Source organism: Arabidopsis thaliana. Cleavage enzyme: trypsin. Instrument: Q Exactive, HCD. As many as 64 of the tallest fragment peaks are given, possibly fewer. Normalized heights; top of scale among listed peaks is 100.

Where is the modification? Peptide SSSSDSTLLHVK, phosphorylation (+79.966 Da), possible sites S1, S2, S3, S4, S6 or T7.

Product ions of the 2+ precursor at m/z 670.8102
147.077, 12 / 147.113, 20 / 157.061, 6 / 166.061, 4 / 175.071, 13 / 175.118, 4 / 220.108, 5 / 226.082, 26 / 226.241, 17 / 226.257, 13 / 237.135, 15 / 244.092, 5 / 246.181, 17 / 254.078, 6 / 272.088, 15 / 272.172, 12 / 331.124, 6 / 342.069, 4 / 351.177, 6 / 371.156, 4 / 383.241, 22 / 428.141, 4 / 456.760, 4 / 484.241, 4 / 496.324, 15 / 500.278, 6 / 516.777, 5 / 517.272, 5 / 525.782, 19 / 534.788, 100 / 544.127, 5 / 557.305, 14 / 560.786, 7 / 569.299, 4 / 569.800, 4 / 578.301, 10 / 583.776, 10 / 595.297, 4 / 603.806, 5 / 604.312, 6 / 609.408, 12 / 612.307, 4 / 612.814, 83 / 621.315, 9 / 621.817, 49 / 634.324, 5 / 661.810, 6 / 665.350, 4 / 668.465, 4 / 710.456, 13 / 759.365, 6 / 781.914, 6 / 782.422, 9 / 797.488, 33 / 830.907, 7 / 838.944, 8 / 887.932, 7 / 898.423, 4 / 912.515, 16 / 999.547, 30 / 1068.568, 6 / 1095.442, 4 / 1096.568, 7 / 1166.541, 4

The fragment evidence, b2 at 175.071, y10^2 at 583.776 and y10 at 1166.541, agrees with S3 but not with S2. Ion(s) b3 at 342.069, y9^2 at 500.278 and y9 at 999.547: match for S3, no match for S4. Evidence: b2 at 175.071, y10^2 at 583.776 and y10 at 1166.541. Fits S3. Does not fit S1. S3 carries the modification: SSS[Phospho]SDSTLLHVK.

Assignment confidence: 99%
Peak labels: {"y1": 147.113, "y2": 246.181, "y3": 383.241, "y4": 496.324, "y5": 609.408, "y6": 710.456, "y7": 797.488, "y8": 912.515, "y8^2": 456.760, "y9": 999.547, "y9^2": 500.278, "y10": 1166.541, "y10^2": 583.776, "b2": 175.071, "b3": 342.069, "b5": 544.127, "b10": 1095.442, "y10-H3PO4": 1068.568, "y10-H3PO4^2": 534.788, "y11-H3PO4^2": 578.301, "b2-H2O": 157.061, "b3-H3PO4": 244.092, "b4-H3PO4": 331.124, "a2": 147.077, "precursor-H3PO4^2": 621.817, "precursor-H2O^2": 661.810, "int HV": 237.135}